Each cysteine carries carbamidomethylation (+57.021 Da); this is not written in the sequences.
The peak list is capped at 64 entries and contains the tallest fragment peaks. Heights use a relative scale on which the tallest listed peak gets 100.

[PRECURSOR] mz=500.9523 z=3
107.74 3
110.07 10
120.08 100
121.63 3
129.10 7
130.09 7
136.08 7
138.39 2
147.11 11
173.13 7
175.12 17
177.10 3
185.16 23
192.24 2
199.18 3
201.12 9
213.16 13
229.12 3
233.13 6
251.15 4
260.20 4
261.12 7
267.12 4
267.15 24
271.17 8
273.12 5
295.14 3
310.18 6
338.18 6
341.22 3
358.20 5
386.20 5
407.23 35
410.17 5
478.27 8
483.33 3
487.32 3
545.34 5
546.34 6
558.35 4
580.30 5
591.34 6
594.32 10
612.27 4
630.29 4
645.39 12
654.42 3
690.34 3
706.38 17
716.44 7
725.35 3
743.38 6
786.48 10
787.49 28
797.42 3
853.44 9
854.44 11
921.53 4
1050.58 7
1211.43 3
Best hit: LSIHEYLSANLLK
Certainty: very high, 99%
Runners-up: none
Mods: none; Chemical formula: C69H113N17O20; Bonds covered: 10 of 12; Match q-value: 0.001; Source protein: Succinate--CoA ligase [ADP-forming] subunit beta, mitochondrial (ASPBRDRAFT_165149, A0A1L9UZ11); Position in protein: 33-45; Measured neutral mass: 1499.835 Da; Order taken from the database: L1-S2, N10-L11
Explained peaks: 110.07 H immonium; 129.10 y1-H2O; 130.09 y1-NH3; 136.08 Y immonium; 147.11 y1; 173.13 a2; 201.12 b2; 260.20 y2; 271.17 y5-NH3++; 273.12 internal-SAN; 338.18 internal-SIH; 341.22 internal-NLL; 386.20 internal-LSAN; 487.32 y4; 558.35 y5; 580.30 b5; 594.32 y10++; 645.39 y6; 743.38 b6; 921.53 y8; 1050.58 y9

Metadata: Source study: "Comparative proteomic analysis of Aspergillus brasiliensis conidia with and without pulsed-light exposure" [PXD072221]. Species: Aspergillus brasiliensis CBS 101740. Experimental condition: strain: CBS 101740; material: conidia; treatment: untreated control; dose: 0 J/cm2. Proteins were digested with trypsin. Spectra from Q Exactive HF.